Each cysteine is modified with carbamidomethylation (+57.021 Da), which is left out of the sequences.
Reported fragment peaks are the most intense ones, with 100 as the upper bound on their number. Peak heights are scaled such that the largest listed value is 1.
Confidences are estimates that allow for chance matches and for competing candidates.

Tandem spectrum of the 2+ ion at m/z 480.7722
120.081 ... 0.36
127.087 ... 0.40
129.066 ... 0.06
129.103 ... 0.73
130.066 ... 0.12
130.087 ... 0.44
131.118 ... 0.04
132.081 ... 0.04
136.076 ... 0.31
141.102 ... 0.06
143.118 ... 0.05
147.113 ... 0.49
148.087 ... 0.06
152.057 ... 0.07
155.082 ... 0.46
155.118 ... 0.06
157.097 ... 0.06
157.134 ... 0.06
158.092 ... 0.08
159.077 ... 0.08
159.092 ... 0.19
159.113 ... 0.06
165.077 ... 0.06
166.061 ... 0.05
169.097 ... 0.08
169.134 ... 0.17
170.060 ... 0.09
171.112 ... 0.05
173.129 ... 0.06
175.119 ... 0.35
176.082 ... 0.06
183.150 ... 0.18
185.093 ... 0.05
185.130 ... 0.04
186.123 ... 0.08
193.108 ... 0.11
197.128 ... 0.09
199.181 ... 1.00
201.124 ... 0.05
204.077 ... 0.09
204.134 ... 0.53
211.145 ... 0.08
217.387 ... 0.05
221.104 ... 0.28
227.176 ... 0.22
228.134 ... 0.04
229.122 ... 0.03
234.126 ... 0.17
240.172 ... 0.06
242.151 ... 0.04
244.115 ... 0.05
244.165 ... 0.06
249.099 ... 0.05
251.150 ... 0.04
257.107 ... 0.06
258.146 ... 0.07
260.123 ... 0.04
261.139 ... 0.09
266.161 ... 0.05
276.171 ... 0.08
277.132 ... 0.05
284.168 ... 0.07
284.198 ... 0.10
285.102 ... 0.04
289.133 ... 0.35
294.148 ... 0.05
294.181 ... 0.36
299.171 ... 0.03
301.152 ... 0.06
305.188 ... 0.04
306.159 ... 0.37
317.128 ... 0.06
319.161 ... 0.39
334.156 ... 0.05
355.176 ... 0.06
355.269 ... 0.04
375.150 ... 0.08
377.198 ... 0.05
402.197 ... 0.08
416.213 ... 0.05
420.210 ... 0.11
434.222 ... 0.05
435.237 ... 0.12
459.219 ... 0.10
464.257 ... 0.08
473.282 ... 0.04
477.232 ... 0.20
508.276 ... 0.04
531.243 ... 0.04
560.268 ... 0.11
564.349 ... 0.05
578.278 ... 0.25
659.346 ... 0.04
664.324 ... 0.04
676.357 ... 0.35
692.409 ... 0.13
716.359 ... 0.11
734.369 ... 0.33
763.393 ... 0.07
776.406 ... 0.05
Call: LIGVTGTN[Deamidated]GK [99%]
Mods: deamidation on N8
Monoisotopic mass: 959.5288 Da
Error: +1.1 ppm
Bond coverage: 8 of 9
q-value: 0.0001
Source protein: UDP-N-acetylmuramoyl-L-alanyl-D-glutamate--2,6-diaminopimelate ligase (murE, B4F116)
Position in protein: 111-120
Protein's organism: Proteus mirabilis
Observed mass: 959.530 Da
Matched peaks: {"129.103": "y_1-H2O", "130.087": "y_1-NH3", "147.113": "y_1", "186.123": "y_2-H2O", "199.181": "a_2", "204.134": "y_2", "227.176": "b_2", "258.146": "internal-GVT", "260.123": "internal-TGT", "284.198": "b_3", "301.152": "y_3-H2O", "319.161": "y_3", "375.150": "internal-TGTN[Deamidated]", "402.197": "y_4-H2O", "420.210": "y_4", "459.219": "y_5-H2O", "477.232": "y_5", "560.268": "y_6-H2O", "578.278": "y_6", "716.359": "y_8-H2O", "734.369": "y_8"}

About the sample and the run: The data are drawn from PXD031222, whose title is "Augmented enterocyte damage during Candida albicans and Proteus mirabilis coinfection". Organisms in this study: Candida albicans and Proteus mirabilis HI4320. Sample conditions: strain: HI4320; medium: KBM cell culture medium; treatment: none (unconditioned medium); time: 5 h. Digestion protease: trypsin. Spectrometer: Q Exactive HF.